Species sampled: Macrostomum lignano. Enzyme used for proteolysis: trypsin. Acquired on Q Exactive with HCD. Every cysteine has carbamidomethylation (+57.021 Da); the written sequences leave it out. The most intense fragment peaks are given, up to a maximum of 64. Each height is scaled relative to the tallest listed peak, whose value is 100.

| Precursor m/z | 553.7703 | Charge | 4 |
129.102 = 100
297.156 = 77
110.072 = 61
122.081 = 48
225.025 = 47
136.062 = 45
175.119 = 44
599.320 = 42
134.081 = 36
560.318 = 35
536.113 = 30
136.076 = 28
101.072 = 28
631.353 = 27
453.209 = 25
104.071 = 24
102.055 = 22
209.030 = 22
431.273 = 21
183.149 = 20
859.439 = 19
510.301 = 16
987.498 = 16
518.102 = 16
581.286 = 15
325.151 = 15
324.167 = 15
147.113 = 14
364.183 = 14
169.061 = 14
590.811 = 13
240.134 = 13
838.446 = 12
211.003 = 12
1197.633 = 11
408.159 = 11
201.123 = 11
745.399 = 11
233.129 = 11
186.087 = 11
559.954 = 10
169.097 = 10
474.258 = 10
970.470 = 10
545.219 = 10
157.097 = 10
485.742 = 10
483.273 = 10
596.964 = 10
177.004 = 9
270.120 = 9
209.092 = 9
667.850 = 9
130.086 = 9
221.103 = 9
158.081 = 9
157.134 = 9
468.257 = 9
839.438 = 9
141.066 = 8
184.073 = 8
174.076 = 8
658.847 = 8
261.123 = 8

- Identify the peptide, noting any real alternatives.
  QGGVEPYM(ox)HPIQNNAEQKR (almost certain, 99%)

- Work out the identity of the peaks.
  a_1 101.072; imm(E) 102.055; imm(H) 110.072; imm(Y) 136.076; b_2-NH3 169.061; y_1 175.119; b_2 186.087; b_4-H2O 324.167; b_4-NH3 325.151; int(PYM(ox)) 408.159; y_3 431.273; b_5-H2O 453.209; y_8-NH3 2+ 485.742; int(PYM(ox)H) 545.219; y_4 560.318; y_14 3+ 581.286; y_10-NH3 2+ 590.811; y_10 2+ 599.320; y_5 631.353; y_11-H2O 2+ 658.847; y_11 2+ 667.850; y_6 745.399; y_7 859.439; y_8-NH3 970.470; y_8 987.498; y_10 1197.633

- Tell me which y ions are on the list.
  y1, y3, y4, y5, y6, y7, y8, y10, y11 and y14.

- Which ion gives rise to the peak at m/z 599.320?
  m/z 599.320 = y_10 2+; the last 10 residues (PIQNNAEQKR), charge 2+.

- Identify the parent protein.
  VWFD domain-containing protein (A0A1I8H5S9), residues 873 to 891; number of other genes with the same peptide: 3.